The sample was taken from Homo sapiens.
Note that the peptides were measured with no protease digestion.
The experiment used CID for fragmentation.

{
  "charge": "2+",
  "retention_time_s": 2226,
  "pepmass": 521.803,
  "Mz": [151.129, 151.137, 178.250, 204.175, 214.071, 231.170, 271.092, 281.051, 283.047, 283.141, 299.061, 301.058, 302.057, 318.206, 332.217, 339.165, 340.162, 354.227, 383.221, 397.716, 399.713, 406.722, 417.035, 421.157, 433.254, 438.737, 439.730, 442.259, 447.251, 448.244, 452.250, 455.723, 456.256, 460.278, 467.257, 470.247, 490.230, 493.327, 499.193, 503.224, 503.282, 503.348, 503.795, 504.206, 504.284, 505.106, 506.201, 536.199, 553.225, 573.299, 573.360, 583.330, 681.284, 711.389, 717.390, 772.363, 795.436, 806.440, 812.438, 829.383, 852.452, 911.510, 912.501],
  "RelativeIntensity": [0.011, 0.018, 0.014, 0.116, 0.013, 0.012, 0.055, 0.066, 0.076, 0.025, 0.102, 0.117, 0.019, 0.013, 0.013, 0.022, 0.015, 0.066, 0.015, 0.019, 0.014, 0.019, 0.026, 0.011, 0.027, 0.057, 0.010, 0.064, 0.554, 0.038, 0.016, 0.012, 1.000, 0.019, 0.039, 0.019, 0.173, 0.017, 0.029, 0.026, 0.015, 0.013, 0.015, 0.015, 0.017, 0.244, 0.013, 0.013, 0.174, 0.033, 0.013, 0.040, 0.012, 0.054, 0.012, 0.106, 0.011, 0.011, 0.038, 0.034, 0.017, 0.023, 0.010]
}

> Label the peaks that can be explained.
m/z 231.170: y2
m/z 332.217: y3
m/z 460.278: y4
m/z 573.360: y5
m/z 470.247: b4
m/z 583.330: b5
m/z 711.389: b6
m/z 812.438: b7
m/z 406.722: b7 2+
m/z 911.510: b8
m/z 456.256: b8 2+
m/z 397.716: b7-H2O 2+
m/z 447.251: b8-H2O 2+

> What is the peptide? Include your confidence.
NRAQIQTVI - near certain, 99%

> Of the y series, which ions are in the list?
y2, y3, y4 and y5.

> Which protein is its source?
Importin subunit alpha-5 (KPNA1, P52294), residues 369 to 377.

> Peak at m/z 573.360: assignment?
That peak, m/z 573.360, is y5: the last 5 residues (IQTVI), charge 1+.